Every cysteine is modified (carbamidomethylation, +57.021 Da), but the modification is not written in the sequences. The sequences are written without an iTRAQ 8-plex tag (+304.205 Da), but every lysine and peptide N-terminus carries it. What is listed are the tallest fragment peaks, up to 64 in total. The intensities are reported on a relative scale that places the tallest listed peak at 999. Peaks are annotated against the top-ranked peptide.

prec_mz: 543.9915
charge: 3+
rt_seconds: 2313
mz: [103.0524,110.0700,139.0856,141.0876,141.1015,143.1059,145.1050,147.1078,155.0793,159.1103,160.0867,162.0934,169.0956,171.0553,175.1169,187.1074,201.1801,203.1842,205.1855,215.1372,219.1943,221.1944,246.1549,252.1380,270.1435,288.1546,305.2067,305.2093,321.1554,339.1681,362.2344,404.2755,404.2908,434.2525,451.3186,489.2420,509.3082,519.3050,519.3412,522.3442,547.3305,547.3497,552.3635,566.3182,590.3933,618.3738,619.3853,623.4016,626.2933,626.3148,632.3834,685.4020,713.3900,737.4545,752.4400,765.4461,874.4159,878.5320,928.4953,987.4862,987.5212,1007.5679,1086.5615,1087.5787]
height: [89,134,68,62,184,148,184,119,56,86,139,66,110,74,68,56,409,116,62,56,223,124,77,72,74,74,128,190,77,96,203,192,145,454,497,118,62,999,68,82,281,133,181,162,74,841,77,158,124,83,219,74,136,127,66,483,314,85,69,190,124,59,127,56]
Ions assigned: y1 = 451.3186; y2 = 552.3635; y3 = 623.4016; y4 = 752.4400; b1 = 434.2525; b2 = 547.3305; b3 = 618.3738; b4 = 765.4461; b5 = 878.5320; b6 = 1007.5679; a2 = 519.3412; cleaved tag = 305.2093
Putative peptide: ELAFLEATK
Estimated confidence: almost certain
PTMs: only the fixed ones; Elemental formula: C61[13C]14H124N16[15N]2O21; Theoretical neutral mass: 1628.9599 Da; Bonds covered: 8 of 8; Precursor neutral mass: 1628.953 Da

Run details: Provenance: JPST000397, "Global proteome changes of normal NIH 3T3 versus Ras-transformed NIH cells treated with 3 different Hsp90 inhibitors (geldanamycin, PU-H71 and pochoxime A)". Taxon: Mus musculus. Conditions of this sample: material: cultured fibroblast cells; time: 24 h treatment; medium: DMEM with 10% fetal bovine serum; mixed in run: normal NIH-3T3 and Ras-transformed NIH-3T3 cells treated with vehicle (DMSO), geldanamycin, PU-H71 or pochoxime A. Cleavage enzyme: trypsin. The instrument in this experiment was TripleTOF 5600.